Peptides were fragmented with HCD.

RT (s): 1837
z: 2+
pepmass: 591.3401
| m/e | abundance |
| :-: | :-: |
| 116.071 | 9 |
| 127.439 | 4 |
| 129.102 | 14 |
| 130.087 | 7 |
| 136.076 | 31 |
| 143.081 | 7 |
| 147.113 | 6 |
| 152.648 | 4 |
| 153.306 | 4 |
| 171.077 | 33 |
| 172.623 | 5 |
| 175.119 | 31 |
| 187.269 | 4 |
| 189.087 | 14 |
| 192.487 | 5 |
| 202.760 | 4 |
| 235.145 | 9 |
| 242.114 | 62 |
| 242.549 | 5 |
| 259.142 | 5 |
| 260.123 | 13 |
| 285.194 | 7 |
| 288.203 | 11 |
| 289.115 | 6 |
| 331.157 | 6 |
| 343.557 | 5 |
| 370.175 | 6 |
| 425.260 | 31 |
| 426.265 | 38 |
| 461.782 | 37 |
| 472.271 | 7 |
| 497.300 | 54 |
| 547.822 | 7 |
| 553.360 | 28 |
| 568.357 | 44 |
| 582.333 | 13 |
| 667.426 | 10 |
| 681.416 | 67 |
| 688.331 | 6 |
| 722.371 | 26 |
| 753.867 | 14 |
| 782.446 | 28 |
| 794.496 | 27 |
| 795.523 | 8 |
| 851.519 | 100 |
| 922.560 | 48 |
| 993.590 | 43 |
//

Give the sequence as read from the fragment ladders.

Precursor at m/z 591.3401 and 2+, hence neutral mass 1180.666 Da.

For the y series, read from the C-terminus and start from water plus a proton (19.018):
y1 175.119: +156.101 = R
y2 288.203: +113.084 = L/I
y3 425.260: +137.057 = H
y4 553.360: +128.100 = K
y5 681.416: +128.056 = Q
y6 794.496: +113.080 = L/I
y7 851.519: +57.023 = G
y8 922.560: +71.041 = A
y9 993.590: +71.030 = A
From the last y ion to the intact peptide (MH+): 188.08 = a gap that may be S + T (this step gives no order)

With a proton (1.007) as the starting point, the b ladder from the N-terminus reads:
b2 189.087: +188.080 = a gap that may be G + M, or S + T (this step gives no order)
b3 260.123: +71.036 = A
b4 331.157: +71.034 = A

Sequence with mass gaps: [gap 188.080]AAGLQKHLR. L = Leu or Ile.

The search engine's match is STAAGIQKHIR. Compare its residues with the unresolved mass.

The gap of 188.080 is ST, calculated 188.080.
The whole peptide comes to 1180.668 Da, against 1180.666 measured.

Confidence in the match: 99%
Interpreted peaks: int. AA 143.081; b2-H2O 171.077; y1 175.119; b2 189.087; b3-H2O 242.114; b3 260.123; y2 288.203; b4 331.157; b5-H2O 370.175; y3 425.260; y7++ 426.265; y8++ 461.782; y9++ 497.300; y10++ 547.822; y4 553.360; parent-H2O++ 582.333; y5 681.416; y6 794.496; y7 851.519; y8 922.560; y9 993.590